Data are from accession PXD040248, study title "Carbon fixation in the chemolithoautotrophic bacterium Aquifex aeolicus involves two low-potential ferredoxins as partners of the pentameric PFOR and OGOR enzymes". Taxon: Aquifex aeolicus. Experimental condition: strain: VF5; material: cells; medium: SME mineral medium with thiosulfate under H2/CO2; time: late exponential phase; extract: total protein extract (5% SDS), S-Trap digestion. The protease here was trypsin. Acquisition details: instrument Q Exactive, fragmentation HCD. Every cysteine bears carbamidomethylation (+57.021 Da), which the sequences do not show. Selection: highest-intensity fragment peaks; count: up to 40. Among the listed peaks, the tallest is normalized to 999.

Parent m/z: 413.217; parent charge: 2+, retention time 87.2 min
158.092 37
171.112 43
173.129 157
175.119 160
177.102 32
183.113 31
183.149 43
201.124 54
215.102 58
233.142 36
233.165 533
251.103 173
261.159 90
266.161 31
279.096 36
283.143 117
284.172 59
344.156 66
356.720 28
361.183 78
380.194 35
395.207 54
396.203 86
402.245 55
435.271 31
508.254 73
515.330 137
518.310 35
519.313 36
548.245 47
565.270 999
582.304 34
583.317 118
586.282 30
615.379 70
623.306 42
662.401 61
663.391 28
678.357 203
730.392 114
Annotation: 175.119 (y1), 565.270 (y5), 283.143 (y5^2+), 678.357 (y6), 261.159 (b2), 158.092 (y1-17), 548.245 (y5-17), 233.165 (a2)
Suggested sequence: FLFAGDR
Confidence: 75%
Next best: another sequence or form - 25%
Neutral mass: 824.419 Da